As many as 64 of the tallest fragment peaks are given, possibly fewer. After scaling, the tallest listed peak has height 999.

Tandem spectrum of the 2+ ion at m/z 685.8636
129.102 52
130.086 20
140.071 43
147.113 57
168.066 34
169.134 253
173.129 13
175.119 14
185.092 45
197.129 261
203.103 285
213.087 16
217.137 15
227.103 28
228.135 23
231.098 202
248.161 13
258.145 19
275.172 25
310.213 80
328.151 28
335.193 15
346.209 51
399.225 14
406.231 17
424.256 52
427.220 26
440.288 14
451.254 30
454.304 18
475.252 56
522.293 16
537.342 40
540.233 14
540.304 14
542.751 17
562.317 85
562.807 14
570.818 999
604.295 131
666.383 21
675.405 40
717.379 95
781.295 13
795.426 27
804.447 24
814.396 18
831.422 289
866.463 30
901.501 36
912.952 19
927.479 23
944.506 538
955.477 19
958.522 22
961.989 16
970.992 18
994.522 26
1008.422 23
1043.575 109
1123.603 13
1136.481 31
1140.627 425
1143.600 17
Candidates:
  TEPVLNIEEAQK: 99%
Chemical formula: C59H99N15O22
Calculated mass: 1369.7089 Da
Precursor error: +2.7 ppm
Matched intensity: 85%
Cleavages seen: 10 of 11
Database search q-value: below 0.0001
Observed mass: 1369.713 Da
Residues whose order the peaks leave open: T1-E2
Assigned peaks: y_1 +K = 147.113 | y_2 +Q = 275.172 | y_3 +A = 346.209 | y_4 +E = 475.252 | y_5 +E = 604.295 | y_6 +I = 717.379 | y_7 +N = 831.422 | y_8 +L = 944.506 | y_9 +V = 1043.575 | y_9 2+ = 522.293 | y_10 +P = 1140.627 | y_10 2+ = 570.818 | b_2 +TE = 231.098 | b_3 +P = 328.151 | b_4 +V = 427.220 | b_5 +L = 540.304 | y_1-H2O = 129.102 | y_1-NH3 = 130.086 | y_2-NH3 = 258.145 | y_7-NH3 = 814.396 | y_8-NH3 = 927.479 | y_10-NH3 = 1123.603 | b_2-H2O = 213.087 | a_2 = 203.103 | a_4 = 399.225 | int(PV-CO) = 169.134 | int(PV) = 197.129 | int(EP) = 227.103 | int(LN) = 228.135 | int(PVL) = 310.213 | int(PVLN) = 424.256 | int(VLNI) = 440.288 | int(PVLNI) = 537.342 | int(PVLNIE) = 666.383

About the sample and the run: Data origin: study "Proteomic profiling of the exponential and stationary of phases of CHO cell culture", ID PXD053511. Sample origin: Cricetulus griseus. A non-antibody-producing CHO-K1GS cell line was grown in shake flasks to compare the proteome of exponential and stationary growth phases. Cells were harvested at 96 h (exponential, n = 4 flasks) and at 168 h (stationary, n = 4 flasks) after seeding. Conditions of this sample: strain: CHO-K1GS (non-antibody producing); material: cell pellet; medium: CD FortiCHO with 4 mM L-glutamine; treatment: cycloheximide before harvest; dose: 100 µg/ml for 5 min; time: 96 h (exponential phase). Cleaved with trypsin. How were the spectra acquired? On Orbitrap Eclipse, using HCD.